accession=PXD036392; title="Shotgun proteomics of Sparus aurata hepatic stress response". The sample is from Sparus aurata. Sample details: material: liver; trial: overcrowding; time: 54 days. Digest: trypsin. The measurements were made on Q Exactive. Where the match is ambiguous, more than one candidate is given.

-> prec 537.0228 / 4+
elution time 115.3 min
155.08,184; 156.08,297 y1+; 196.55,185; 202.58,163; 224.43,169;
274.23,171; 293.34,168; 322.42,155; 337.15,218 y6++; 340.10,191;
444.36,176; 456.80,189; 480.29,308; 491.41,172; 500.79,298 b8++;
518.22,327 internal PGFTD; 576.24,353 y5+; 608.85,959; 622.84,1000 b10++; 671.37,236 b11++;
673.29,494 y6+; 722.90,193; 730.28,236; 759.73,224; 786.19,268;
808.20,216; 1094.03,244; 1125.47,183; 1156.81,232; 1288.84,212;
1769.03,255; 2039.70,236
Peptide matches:
1. QRVELFARPFPMPGFTDH	probable, 90%
Modified residues: none; Formula: C99H145N27O25S; Precursor mass error: -0.2 ppm; Intensity explained: 36%; Species: Sparus aurata; Order taken from the database: Q1-R8, P9-F10, G14-D17